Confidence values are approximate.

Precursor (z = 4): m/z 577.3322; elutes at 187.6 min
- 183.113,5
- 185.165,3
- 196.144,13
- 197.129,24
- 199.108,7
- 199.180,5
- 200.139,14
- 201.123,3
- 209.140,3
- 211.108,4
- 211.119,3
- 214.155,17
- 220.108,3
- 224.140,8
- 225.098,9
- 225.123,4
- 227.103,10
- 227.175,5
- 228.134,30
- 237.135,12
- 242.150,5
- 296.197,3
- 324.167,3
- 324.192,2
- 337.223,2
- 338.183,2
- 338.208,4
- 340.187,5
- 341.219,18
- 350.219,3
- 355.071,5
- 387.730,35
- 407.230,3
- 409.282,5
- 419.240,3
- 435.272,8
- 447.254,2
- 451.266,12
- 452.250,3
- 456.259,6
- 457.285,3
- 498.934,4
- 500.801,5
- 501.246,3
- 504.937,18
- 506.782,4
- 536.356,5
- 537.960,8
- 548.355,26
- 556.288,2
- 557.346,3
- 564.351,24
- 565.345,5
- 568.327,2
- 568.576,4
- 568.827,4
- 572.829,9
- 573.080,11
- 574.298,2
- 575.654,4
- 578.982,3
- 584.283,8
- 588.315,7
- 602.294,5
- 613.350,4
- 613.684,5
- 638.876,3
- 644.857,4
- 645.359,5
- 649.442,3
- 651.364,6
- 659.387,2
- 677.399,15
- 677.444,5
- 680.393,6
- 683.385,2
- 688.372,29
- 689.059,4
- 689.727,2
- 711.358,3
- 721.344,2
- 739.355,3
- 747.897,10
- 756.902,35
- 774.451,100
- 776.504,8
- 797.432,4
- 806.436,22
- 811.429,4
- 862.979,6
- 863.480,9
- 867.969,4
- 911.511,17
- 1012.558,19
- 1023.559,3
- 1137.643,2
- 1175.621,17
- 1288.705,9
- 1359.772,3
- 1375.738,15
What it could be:
- QLLNLIVHSLYTHPEIFLR (confidence 99%)
Calculated monoisotopic mass: 2305.2947 Da
Backbone bonds with an ion: 15 of 18
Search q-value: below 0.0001
Organism: Chlorobaculum tepidum
Matched peaks: 183.113 is internal SL-H2O | 199.108 is internal PE-CO | 199.180 is internal LL-CO | 200.139 is internal LN-CO | 201.123 is internal SL | 209.140 is internal VH-CO | 214.155 is a2 | 224.140 is b2-H2O | 225.098 is internal HS | 225.123 is b2-NH3 | 227.103 is internal PE | 227.175 is internal LL | 228.134 is internal LN | 237.135 is internal VH | 242.150 is b2 | 324.167 is internal VHS | 337.223 is b3-H2O | 338.183 is internal HSL | 338.208 is b3-NH3 | 340.187 is internal PEI | 341.219 is internal LLN | 350.219 is internal IVH | 387.730 is y6^2 | 435.272 is y3 | 447.254 is y7-H2O^2 | 451.266 is b4-H2O | 452.250 is b4-NH3 | 456.259 is y7^2 | 457.285 is b8-H2O^2 | 500.801 is b9-H2O^2 | 501.246 is internal HSLY | 504.937 is y12^3 | 506.782 is y8^2 | 537.960 is y13^3 | 548.355 is y4 | 557.346 is b10-H2O^2 | 564.351 is b5-H2O | 572.829 is p-H2O^4 | 573.080 is p-NH3^4 | 575.654 is y14^3 | 588.315 is y9^2 | 613.350 is y15^3 | 613.684 is y15^3 iso1 | 638.876 is b11-H2O^2 | 644.857 is y10^2 | 645.359 is y10^2 iso1 | 651.364 is y16^3 | 659.387 is y5-H2O | 677.399 is y5 | 688.372 is y11^2 | 689.059 is y17^3 | 747.897 is y12-H2O^2 | 756.902 is y12^2 | 774.451 is y6 | 776.504 is b7-H2O | 797.432 is y13-H2O^2 | 806.436 is y13^2 | 862.979 is y14^2 | 863.480 is y14^2 iso1 | 911.511 is y7 | 1012.558 is y8 | 1175.621 is y9 | 1288.705 is y10 | 1375.738 is y11

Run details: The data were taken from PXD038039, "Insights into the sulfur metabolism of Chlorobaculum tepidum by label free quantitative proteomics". The sample was sourced from Chlorobaculum tepidum TLS. Sample conditions: material: whole cell lysate; time: 20 hours post incubation. Digestion was done with trypsin. Fragmentation: HCD.